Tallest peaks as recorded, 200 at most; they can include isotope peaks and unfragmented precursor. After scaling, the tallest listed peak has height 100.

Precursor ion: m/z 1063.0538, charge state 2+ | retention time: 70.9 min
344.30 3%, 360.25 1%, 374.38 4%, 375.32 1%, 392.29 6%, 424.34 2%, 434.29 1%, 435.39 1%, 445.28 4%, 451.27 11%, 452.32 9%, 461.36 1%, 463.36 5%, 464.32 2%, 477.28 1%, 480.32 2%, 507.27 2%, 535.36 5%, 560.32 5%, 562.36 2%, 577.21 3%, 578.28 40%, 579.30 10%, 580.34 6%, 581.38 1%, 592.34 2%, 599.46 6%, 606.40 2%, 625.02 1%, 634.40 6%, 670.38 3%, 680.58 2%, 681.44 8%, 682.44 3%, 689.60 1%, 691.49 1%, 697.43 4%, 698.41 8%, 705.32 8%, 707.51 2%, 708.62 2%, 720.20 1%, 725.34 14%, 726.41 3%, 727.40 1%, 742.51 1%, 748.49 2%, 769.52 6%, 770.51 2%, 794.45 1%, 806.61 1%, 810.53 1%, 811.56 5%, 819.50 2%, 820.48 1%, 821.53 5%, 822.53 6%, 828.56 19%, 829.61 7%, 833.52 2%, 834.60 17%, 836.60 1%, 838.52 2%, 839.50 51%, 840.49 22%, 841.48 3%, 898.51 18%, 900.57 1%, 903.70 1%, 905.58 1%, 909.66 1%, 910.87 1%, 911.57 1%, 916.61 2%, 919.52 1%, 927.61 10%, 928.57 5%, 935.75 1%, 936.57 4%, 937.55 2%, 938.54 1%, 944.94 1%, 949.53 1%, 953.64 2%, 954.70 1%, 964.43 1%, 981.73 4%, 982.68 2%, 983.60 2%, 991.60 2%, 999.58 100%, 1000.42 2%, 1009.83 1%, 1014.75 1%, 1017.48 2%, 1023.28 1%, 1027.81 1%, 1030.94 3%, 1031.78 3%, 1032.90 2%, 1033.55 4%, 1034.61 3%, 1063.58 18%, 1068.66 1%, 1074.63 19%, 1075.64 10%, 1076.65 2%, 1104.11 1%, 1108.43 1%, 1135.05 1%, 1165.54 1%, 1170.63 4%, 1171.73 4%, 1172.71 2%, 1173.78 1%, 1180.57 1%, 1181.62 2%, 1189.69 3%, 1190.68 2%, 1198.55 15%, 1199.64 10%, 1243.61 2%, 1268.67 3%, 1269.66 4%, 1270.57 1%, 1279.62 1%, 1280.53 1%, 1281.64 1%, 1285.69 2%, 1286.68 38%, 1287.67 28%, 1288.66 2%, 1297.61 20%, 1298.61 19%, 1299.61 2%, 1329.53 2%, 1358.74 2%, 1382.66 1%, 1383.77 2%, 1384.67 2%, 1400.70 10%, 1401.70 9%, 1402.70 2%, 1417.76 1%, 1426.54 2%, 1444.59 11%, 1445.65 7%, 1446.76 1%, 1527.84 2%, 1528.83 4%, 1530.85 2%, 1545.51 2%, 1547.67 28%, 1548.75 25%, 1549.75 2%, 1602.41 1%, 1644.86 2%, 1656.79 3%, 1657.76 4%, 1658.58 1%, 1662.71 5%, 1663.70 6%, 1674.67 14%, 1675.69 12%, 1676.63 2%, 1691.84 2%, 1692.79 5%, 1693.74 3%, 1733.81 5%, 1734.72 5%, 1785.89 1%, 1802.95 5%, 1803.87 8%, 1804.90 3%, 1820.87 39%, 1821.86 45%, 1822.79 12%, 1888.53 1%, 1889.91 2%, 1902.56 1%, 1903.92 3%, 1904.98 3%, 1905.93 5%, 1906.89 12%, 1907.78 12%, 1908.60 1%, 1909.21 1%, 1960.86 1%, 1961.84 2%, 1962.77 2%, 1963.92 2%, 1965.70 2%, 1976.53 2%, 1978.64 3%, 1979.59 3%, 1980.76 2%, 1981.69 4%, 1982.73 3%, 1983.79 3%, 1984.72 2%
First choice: (itraq8)-SADFNPDFVFTEK(itraq8)
Assignment confidence: firm, 99%
Mods: an iTRAQ 8-plex tag on the N-terminus and an iTRAQ 8-plex tag on K13
Formula: C84[13C]14H145N21[15N]2O29
Intensity explained: 49%
Bond coverage: 12 of 12
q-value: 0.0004
Source protein: Probable ATP-dependent RNA helicase DDX27 (Ddx27, B1H269)
Ion assignments: 451.27 y1, 580.34 y2, 681.44 y3, 828.56 y4, 927.61 y5, 1074.63 y6, 1189.69 y7, 1286.68 y8, 1400.70 y9, 1547.67 y10, 1662.71 y11, 1733.81 y12, 392.29 b1, 463.36 b2, 578.28 b3, 725.34 b4, 839.50 b5, 936.57 b6, 1198.55 b8, 1297.61 b9, 1444.59 b10, 1674.67 b12, 1268.67 y8-H2O, 445.28 b2-H2O, 560.32 b3-H2O, 821.53 b5-H2O, 1033.55 b7-H2O, 1656.79 b12-H2O, 1657.76 b12-NH3, 697.43 a4, 464.32 b2 isotope, 579.30 b3 isotope, 581.38 y2 isotope, 682.44 y3 isotope, 726.41 b4 isotope, 829.61 y4 isotope, 840.49 b5 isotope, 928.57 y5 isotope, 937.55 b6 isotope, 1034.61 b7-H2O isotope, 1075.64 y6 isotope, 1190.68 y7 isotope, 1199.64 b8 isotope, 1287.67 y8 isotope, 1298.61 b9 isotope, 1401.70 y9 isotope, 1445.65 b10 isotope, 1548.75 y10 isotope, 1658.58 b12-NH3 isotope, 1663.70 y11 isotope, 1675.69 b12 isotope, 1734.72 y12 isotope

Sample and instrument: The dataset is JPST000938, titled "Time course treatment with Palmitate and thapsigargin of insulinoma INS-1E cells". The sample was sourced from Rattus rattus. Experimental condition: material: INS-1E insulinoma cells; strain: INS-1E. The enzyme used for digestion was trypsin. Spectra were acquired by CID fragmentation; the instrument was LTQ Orbitrap Velos. Fragment m/z values are accurate only to about 0.5.